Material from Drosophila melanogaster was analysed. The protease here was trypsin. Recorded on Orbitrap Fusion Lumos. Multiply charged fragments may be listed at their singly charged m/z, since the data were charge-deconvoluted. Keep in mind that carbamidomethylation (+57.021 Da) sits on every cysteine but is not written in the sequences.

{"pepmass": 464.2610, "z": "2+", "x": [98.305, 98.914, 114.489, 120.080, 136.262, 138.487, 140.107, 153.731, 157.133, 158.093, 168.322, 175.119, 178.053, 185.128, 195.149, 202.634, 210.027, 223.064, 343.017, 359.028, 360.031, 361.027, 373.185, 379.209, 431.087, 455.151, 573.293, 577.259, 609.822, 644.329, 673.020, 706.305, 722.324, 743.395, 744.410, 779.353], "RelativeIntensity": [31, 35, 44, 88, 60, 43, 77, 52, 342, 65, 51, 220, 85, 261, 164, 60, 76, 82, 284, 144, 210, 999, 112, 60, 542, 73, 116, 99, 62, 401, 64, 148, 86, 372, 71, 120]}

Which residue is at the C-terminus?
Arginine (R)

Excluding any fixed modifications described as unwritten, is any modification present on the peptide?
No, nothing to report.

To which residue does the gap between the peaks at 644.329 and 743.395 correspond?
The interval measures 99.066 and matches valine (V), residue mass 99.068.

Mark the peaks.
| m/z | ion |
|---|---|
| 120.08 | imm F |
| 157.13 | a2 |
| 158.09 | y1-NH3 |
| 175.12 | y1 |
| 185.13 | b2 |
| 573.29 | y4 |
| 644.33 | y5 |
| 743.40 | y6 |

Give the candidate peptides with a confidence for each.
AIVANFHR
Assignment confidence: 98%

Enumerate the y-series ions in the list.
y1, y4, y5 and y6.

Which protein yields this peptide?
LD11307p (Dmel\CG8545, A1Z909), residues 475 to 482.